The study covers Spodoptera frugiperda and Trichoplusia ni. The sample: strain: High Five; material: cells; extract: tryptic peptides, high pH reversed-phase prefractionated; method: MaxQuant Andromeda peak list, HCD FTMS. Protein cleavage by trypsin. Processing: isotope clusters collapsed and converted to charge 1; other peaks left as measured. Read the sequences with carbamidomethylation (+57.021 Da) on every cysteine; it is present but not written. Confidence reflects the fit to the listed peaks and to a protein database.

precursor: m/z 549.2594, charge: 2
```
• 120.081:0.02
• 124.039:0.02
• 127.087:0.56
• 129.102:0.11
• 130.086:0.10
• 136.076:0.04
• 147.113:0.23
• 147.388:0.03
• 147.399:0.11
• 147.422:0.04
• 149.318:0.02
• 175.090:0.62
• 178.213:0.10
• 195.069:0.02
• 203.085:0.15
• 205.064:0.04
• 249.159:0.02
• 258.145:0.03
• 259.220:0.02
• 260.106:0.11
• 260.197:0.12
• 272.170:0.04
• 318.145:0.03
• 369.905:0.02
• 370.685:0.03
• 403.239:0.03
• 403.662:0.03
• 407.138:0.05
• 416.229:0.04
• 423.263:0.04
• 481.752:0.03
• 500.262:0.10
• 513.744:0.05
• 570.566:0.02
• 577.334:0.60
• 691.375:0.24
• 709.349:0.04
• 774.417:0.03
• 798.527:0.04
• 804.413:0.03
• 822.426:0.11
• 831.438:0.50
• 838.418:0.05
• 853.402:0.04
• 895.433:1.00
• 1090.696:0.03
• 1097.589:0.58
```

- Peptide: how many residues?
  Residues: 10.

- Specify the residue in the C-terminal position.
  Lysine, K.

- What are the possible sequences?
  AMGM(+15.99)NPGYLK 0.99

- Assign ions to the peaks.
  * 895.433 = y8
* 175.090 = a2
* 577.334 = y5
* 831.438 = y8-CH4SO
* 691.375 = y6
* 147.113 = y1
* 203.085 = b2
* 260.197 = y2
* 129.102 = y1-H2O
* 260.106 = b3
* 130.086 = y1-NH3
* 513.744 = y9++
* 838.418 = y7
* 407.138 = b4
* 136.076 = imm. Y
* 205.064 = int(GM(+15.99))
* 423.263 = y3
* 318.145 = int(PGY)
* 774.417 = y7-CH4SO

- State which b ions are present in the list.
  b2, b3 and b4.

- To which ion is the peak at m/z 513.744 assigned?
  At m/z 513.744 the ion is y9++, which denotes the last 9 residues (MGMNPGYLK), charge 2+.

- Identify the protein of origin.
  Prohibitin (LOC126910725, H6T598, Spodoptera frugiperda), residues 242 to 251; number of other genes with the same peptide: 2.